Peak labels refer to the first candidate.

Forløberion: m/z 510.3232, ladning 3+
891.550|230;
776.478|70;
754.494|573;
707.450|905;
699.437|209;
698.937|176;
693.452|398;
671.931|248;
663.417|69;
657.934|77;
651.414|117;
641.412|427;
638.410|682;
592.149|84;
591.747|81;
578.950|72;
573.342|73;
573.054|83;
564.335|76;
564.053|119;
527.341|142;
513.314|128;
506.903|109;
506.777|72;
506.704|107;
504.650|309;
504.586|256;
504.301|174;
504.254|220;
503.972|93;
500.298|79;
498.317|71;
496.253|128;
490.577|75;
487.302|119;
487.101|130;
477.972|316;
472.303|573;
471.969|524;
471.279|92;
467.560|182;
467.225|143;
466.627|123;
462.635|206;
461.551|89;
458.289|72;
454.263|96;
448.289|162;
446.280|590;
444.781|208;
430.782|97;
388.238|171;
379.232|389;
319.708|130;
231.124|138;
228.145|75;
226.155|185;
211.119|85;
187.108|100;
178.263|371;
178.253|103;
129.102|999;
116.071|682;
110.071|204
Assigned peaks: b_13^2 (707.450), y_1 (116.071), b_6 (638.410), y_8^2 (446.280), y_7 (754.494), y_6 (641.412), b_7-H2O^2 (379.232), prec-NH3^3 (504.650), b_12^2 (671.931), y_8 (891.550), b_13-NH3^2+i (699.437), b_8^2 (444.781), immonium H (110.071), internal-PK (226.155), b_13-NH3^2 (698.937), b_7^2 (388.238), b_6^2 (319.708), y_5 (513.314), y_12^2 (651.414), y_2 (187.108), b_2-NH3 (211.119), b_2 (228.145), b_12-NH3^2 (663.417)
Candidates, best first:
* ARGPKKHLKRVAAP	confident
PTMs: none
Theoretical neutral mass: 1527.9474 Da
Explained intensity: 49%
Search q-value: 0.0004
Observed mass: 1527.948 Da

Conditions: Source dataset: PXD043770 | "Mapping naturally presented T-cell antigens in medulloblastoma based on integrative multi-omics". The sample was taken from Homo sapiens. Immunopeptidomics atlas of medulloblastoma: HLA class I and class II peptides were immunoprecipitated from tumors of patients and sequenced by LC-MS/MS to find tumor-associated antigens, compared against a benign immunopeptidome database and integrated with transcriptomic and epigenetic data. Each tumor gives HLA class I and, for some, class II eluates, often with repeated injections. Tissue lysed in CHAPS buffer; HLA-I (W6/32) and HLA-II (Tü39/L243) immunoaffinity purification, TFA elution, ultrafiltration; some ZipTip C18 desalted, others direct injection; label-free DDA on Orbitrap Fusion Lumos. Sample conditions: material: brain tumor tissue; clinical group: medulloblastoma; extract: HLA class II immunoprecipitation (Tü39 and L243). The workflow contained no protease digestion step. MS/MS on Orbitrap Fusion Lumos, fragmentation by HCD.